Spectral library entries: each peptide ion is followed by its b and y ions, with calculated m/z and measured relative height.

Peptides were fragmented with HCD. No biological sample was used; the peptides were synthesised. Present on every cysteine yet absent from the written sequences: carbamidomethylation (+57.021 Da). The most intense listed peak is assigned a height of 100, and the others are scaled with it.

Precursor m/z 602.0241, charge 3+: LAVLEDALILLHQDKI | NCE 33
* 132.102/14 (y1)
* 185.128/100 (b2)
* 260.197/16 (y2)
* 284.197/44 (b3)
* 490.300/6 (y8²⁺)
* 503.282/20 (y4)
* 526.324/5 (b5)
* 546.842/11 (y9²⁺)
* 582.361/16 (y10²⁺)
* 639.874/33 (y11²⁺)
* 640.341/53 (y5)
* 641.350/11 (b6)
* 704.396/38 (y12²⁺)
* 753.425/28 (y6)
* 760.938/26 (y13²⁺)
* 866.509/49 (y7)
* 979.594/32 (y8)
* 1092.678/26 (y9)
* 1163.715/7 (y10)
* 1278.742/22 (y11)
* 1407.784/10 (y12)

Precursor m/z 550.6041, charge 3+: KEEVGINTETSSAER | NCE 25
* 175.119/4 (y1)
* 188.103/2 (y3²⁺)
* 258.145/2 (b2)
* 275.135/4 (y5²⁺)
* 304.162/4 (y2)
* 325.659/9 (y6²⁺)
* 328.684/2 (b6²⁺)
* 375.199/13 (y3)
* 385.706/4 (b7²⁺)
* 387.187/4 (b3)
* 436.230/16 (b8²⁺)
* 440.704/6 (y8²⁺)
* 462.231/26 (y4)
* 486.256/10 (b4)
* 497.725/5 (y9²⁺)
* 500.751/5 (b9²⁺)
* 543.277/20 (b5)
* 549.263/46 (y5)
* 551.275/23 (b10²⁺)
* 632.312/3 (y12²⁺)
* 650.310/100 (y6)
* 656.361/35 (b6)
* 761.355/5 (y14²⁺)
* 770.404/19 (b7)
* 779.353/22 (y7)
* 871.452/11 (b8)
* 880.401/11 (y8)
* 994.444/2 (y9)
* 1000.495/10 (b9)

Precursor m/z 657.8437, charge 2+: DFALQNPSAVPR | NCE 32
* 175.119/8 (y1)
* 263.103/67 (b2)
* 272.172/59 (y2)
* 313.685/4 (y6²⁺)
* 334.140/89 (b3)
* 371.240/12 (y3)
* 434.735/1 (y8²⁺)
* 442.277/6 (y4)
* 447.224/11 (b4)
* 491.277/1 (y9²⁺)
* 529.309/16 (y5)
* 575.282/3 (b5)
* 626.362/100 (y6)
* 689.325/4 (b6)
* 740.405/64 (y7)
* 868.464/54 (y8)
* 981.548/18 (y9)
* 1052.585/9 (y10)

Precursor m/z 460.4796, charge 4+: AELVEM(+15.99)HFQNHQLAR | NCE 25
* 175.119/4 (y1)
* 201.087/47 (b2)
* 244.153/1 (y4²⁺)
* 246.156/3 (y2)
* 312.682/4 (y5²⁺)
* 314.171/6 (b3)
* 359.240/8 (y3)
* 369.704/3 (y6²⁺)
* 384.200/3 (y9³⁺)
* 433.212/7 (y10³⁺)
* 433.733/2 (y7²⁺)
* 476.226/22 (y11³⁺)
* 487.299/10 (y4)
* 507.267/13 (y8²⁺)
* 509.249/66 (y12³⁺)
* 546.944/100 (y13³⁺)
* 551.255/1 (b9²⁺)
* 575.797/20 (y9²⁺)
* 589.958/6 (y14³⁺)
* 624.358/4 (y5)
* 649.315/13 (y10²⁺)
* 713.836/47 (y11²⁺)
* 738.401/3 (y6)
* 763.370/17 (y12²⁺)
* 866.459/3 (y7)
* 1013.528/2 (y8)

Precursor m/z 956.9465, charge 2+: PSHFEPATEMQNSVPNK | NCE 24
* 358.208/100 (y3)
* 469.219/20 (b4)
* 598.262/80 (b5)
* 864.904/40 (y15²⁺)
* 1315.631/80 (y12)
* 1555.685/40 (b14)

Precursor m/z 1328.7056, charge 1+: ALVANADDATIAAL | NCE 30
* 185.128/43 (b2)
* 284.197/100 (b3)
* 355.234/70 (b4)
* 469.277/59 (b5)
* 540.314/91 (b6)
* 655.341/43 (b7)
* 770.368/59 (b8)
* 841.405/59 (b9)
* 942.453/70 (b10)

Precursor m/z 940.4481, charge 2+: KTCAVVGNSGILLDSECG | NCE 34
* 230.150/3 (b2)
* 236.070/100 (y2)
* 365.113/6 (y3)
* 390.181/3 (b3)
* 452.145/3 (y4)
* 461.218/7 (b4)
* 487.740/3 (b10²⁺)
* 560.286/29 (b5)
* 659.354/26 (b6)
* 680.256/4 (y6)
* 716.376/5 (b7)
* 830.419/7 (b8)
* 917.451/5 (b9)
* 974.472/26 (b10)
* 1087.556/30 (b11)
* 1200.641/11 (b12)
* 1313.725/3 (b13)

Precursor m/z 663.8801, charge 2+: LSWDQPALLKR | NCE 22
* 175.119/17 (y1)
* 201.123/9 (b2)
* 303.214/8 (y2)
* 387.203/3 (b3)
* 413.269/9 (y7²⁺)
* 416.298/15 (y3)
* 470.782/6 (y8²⁺)
* 502.230/40 (b4)
* 529.382/5 (y4)
* 563.822/91 (y9²⁺)
* 600.419/3 (y5)
* 607.338/54 (y10²⁺)
* 630.288/28 (b5)
* 697.472/100 (y6)
* 798.378/4 (b7)
* 825.531/45 (y7)
* 911.462/3 (b8)
* 940.557/32 (y8)
* 1024.546/4 (b9)
* 1126.637/10 (y9)
* 1152.641/4 (b10)
* 1213.669/4 (y10)

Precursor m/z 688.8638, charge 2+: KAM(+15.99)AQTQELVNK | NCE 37
* 147.113/32 (y1)
* 200.139/8 (b2)
* 261.156/100 (y2)
* 324.163/7 (b6²⁺)
* 347.175/9 (b3)
* 360.224/27 (y3)
* 388.192/3 (b7²⁺)
* 418.212/6 (b4)
* 452.713/14 (b8²⁺)
* 473.308/17 (y4)
* 546.270/15 (b5)
* 602.351/8 (y5)
* 647.318/11 (b6)
* 730.409/6 (y6)
* 775.377/18 (b7)
* 831.457/12 (y7)
* 904.419/53 (b8)
* 959.516/5 (y8)
* 1017.503/22 (b9)
* 1030.553/10 (y9)
* 1116.572/6 (b10)
* 1177.588/2 (y10)
* 1230.615/1 (b11)
* 1248.625/2 (y11)

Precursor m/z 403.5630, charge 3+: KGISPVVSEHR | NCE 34
* 156.593/4 (y2²⁺)
* 175.119/39 (y1)
* 242.150/2 (b5²⁺)
* 264.630/10 (y4²⁺)
* 299.208/6 (b3)
* 312.178/46 (y2)
* 314.164/7 (y5²⁺)
* 341.218/1 (b7²⁺)
* 386.240/50 (b4)
* 412.225/7 (y7²⁺)
* 441.220/14 (y3)
* 449.256/1 (b9²⁺)
* 455.741/3 (y8²⁺)
* 483.293/21 (b5)
* 528.253/100 (y4)
* 582.361/41 (b6)
* 627.321/61 (y5)
* 681.429/2 (b7)
* 726.389/7 (y6)
* 823.442/4 (y7)
* 910.474/2 (y8)

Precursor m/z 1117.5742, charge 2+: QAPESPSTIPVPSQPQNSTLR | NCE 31
* 200.103/1 (b2)
* 564.294/3 (y10²⁺)
* 815.437/13 (y7)
* 911.447/5 (b9)
* 1018.026/3 (y19²⁺)
* 1030.528/1 (y9)
* 1127.580/42 (y10)
* 1226.649/1 (y11)
* 1323.702/100 (y12)
* 1436.786/8 (y13)
* 1537.833/3 (y14)
* 1624.865/3 (y15)
* 1721.918/11 (y16)
* 1808.950/2 (y17)

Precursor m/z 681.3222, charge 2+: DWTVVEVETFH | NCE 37
* 156.077/100 (y1)
* 302.114/55 (b2)
* 303.145/40 (y2)
* 403.161/23 (b3)
* 404.193/28 (y3)
* 502.230/3 (b4)
* 533.235/17 (y4)
* 632.304/17 (y5)
* 761.346/13 (y6)
* 860.415/21 (y7)
* 959.483/7 (y8)
* 1060.531/6 (y9)

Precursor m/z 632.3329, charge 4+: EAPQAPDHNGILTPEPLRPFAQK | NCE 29
* 147.113/16 (y1)
* 201.087/17 (b2)
* 275.171/3 (y2)
* 346.208/3 (y3)
* 394.893/9 (y10³⁺)
* 428.575/3 (y11³⁺)
* 478.787/39 (y8²⁺)
* 509.223/8 (b10²⁺)
* 590.330/5 (y5)
* 591.835/100 (y10²⁺)
* 606.672/19 (y16³⁺)
* 642.359/45 (y11²⁺)
* 645.015/3 (y17³⁺)
* 677.365/58 (y18³⁺)
* 698.901/56 (y12²⁺)
* 701.044/66 (y19³⁺)
* 743.731/11 (y20³⁺)
* 746.431/3 (y6)
* 755.443/8 (y13²⁺)
* 776.082/50 (y21³⁺)
* 783.954/23 (y14²⁺)
* 840.975/16 (y15²⁺)
* 909.505/5 (y16²⁺)
* 956.568/25 (y8)
* 1015.545/9 (y18²⁺)
* 1051.063/6 (y19²⁺)
* 1085.610/3 (y9)
* 1091.058/3 (b20²⁺)
* 1126.577/3 (b21²⁺)
* 1182.663/27 (y10)
* 1283.711/5 (y11)
* 1396.795/3 (y12)

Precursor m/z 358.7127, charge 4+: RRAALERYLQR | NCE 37
* 157.108/27 (b2²⁺)
* 175.119/100 (y1)
* 192.627/5 (b3²⁺)
* 228.146/14 (b4²⁺)
* 284.688/17 (b5²⁺)
* 285.175/37 (b7³⁺)
* 303.178/47 (y2)
* 339.530/9 (b8³⁺)
* 349.209/38 (b6²⁺)
* 368.217/28 (y5²⁺)
* 377.224/4 (b9³⁺)
* 416.262/49 (y3)
* 419.911/7 (b10³⁺)
* 425.914/7 (y10³⁺)
* 427.259/3 (b7²⁺)
* 432.738/25 (y6²⁺)
* 455.284/3 (b4)
* 489.280/33 (y7²⁺)
* 524.799/18 (y8²⁺)
* 560.317/10 (y9²⁺)
* 565.333/6 (b9²⁺)
* 579.325/43 (y4)
* 638.368/7 (y10²⁺)
* 697.410/11 (b6)